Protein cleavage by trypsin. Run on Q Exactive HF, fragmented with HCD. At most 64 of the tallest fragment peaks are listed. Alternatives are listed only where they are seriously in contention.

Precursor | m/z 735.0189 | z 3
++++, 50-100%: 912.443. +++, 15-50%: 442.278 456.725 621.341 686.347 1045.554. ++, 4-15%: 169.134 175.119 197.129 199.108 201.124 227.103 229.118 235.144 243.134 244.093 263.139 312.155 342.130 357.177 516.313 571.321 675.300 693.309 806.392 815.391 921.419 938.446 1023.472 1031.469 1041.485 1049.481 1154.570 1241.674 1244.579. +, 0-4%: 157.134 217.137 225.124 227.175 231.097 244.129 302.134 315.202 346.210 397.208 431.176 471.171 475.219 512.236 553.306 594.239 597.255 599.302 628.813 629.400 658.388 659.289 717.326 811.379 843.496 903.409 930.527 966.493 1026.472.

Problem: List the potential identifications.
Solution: {"VYTEAELDQLEPEDEPVAR": 0.99}

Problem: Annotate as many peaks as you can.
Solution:
912.443: y8
456.725: y8++
442.278: y4
686.347: y6
571.321: y5
235.144: a2
815.391: y7
1041.485: y9
169.134: internal PV-CO
1049.481: b9
201.124: internal LD-CO
263.139: b2
693.309: b6
227.103: internal EP
197.129: internal PV
199.108: internal EP-CO
244.093: internal DQ
229.118: internal LD
357.177: internal LDQ
921.419: b8
1031.469: b9-H2O
675.300: b6-H2O
175.119: y1
1023.472: y9-H2O
806.392: b7
243.134: internal EL
1154.570: y10
342.130: internal PED
512.236: y9-H2O++
903.409: b8-H2O
475.219: b4-H2O
302.134: internal TEA
471.171: internal EPED
231.097: internal TE
553.306: y5-H2O
397.208: internal EPVA
225.124: internal EL-H2O
431.176: internal TEAE

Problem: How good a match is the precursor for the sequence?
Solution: The m/z should be 735.0182 in theory, so the error is +0.9 ppm.

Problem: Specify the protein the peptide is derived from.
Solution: Ycf66-like protein (slr0503, Q55823), residues 109 to 127.